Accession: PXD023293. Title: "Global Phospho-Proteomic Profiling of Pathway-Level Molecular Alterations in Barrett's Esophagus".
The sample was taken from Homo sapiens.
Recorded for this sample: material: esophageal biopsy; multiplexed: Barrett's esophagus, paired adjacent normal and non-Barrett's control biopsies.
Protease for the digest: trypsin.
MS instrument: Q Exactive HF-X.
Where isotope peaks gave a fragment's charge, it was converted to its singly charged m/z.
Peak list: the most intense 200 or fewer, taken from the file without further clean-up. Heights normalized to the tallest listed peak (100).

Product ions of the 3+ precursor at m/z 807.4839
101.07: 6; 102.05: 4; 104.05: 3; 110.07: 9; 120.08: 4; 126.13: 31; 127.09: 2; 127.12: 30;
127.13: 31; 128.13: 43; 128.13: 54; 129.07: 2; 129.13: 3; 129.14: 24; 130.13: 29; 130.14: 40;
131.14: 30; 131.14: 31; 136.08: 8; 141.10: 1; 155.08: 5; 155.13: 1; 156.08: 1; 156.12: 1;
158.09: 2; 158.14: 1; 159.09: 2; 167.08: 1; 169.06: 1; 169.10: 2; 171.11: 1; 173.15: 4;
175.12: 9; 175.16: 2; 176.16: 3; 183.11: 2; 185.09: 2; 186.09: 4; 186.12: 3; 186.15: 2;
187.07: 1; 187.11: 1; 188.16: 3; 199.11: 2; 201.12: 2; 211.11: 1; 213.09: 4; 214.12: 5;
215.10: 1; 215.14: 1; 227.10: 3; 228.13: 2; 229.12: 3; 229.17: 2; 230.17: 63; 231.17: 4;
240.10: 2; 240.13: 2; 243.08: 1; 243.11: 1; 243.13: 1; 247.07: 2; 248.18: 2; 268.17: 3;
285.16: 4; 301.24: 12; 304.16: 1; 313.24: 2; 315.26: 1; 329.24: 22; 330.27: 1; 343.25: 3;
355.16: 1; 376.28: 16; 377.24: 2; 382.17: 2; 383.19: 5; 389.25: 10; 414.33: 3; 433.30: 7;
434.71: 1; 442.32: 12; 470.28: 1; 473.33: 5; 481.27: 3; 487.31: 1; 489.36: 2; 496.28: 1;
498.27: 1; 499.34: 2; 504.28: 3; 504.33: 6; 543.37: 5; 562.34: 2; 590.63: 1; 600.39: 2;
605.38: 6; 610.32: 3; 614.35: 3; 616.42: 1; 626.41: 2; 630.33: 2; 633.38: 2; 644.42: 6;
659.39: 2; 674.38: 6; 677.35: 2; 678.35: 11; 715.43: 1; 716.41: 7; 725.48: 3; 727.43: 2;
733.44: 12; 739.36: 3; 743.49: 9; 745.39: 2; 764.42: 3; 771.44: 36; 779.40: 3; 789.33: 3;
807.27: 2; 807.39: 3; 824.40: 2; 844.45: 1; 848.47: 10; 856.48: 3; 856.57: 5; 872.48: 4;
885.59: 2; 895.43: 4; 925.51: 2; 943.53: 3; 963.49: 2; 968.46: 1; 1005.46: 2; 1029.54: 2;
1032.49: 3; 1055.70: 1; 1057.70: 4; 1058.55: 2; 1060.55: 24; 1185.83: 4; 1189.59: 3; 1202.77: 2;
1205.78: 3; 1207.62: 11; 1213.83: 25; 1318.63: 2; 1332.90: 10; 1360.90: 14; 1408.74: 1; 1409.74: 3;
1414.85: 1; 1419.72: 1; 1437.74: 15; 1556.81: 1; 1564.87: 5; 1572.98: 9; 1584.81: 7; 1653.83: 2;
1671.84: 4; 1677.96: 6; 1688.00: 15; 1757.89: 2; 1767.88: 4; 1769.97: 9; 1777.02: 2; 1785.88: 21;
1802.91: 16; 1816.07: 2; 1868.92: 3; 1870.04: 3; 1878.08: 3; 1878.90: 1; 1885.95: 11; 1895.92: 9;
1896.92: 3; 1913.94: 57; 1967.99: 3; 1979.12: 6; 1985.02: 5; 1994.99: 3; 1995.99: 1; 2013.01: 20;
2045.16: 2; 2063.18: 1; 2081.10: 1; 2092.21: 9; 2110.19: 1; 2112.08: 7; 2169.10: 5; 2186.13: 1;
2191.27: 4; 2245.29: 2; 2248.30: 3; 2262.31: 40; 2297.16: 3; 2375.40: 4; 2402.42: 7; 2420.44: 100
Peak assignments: 101.07 = imm. Q, 120.08 = imm. F, 126.13 = reporter ion, 127.12 = reporter ion, 127.13 = reporter ion, 128.13 = reporter ion, 128.13 = reporter ion, 129.13 = reporter ion, 129.14 = reporter ion, 130.13 = reporter ion, 130.14 = reporter ion, 131.14 = reporter ion, 131.14 = reporter ion, 230.17 = whole tag, 231.17 = whole tag isotope, 301.24 = a1, 329.24 = b1, 376.28 = y1, 414.33 = a2, 442.32 = b2, 487.31 = y2-NH3, 504.33 = y2, 543.37 = b3, 605.38 = y3, 616.42 = a4, 626.41 = b4-H2O, 644.42 = b4, 715.43 = y4-H2O, 716.41 = y4-NH3, 725.48 = b5-H2O, 733.44 = y4, 743.49 = b5, 848.47 = y5, 856.57 = b6, 963.49 = y6, 1060.55 = y7, 1185.83 = a7, 1207.62 = y8, 1213.83 = b7, 1332.90 = a8, 1360.90 = b8, 1564.87 = y9, 1572.98 = b10, 1677.96 = y10, 1688.00 = b11, 1777.02 = y11, 1816.07 = b12, 1878.08 = y12, 1979.12 = y13, 2045.16 = b14, 2092.21 = y14, 2420.44 = precursor
Rank 1: (+229.16)-VITTVLK(+229.16)FPDDQTQK(+229.16)
Est. probability: 99%
Mods: a TMT 6/10/11-plex tag on the N-terminus, a TMT 6/10/11-plex tag on K7 and a TMT 6/10/11-plex tag on K15
Molecular formula: C102[13C]12H189N22[15N]3O31
Error: +0.2 ppm
Bonds covered: 14 of 14
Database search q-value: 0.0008
Protein's organism: Homo sapiens
Order not fixed by the main ion series: none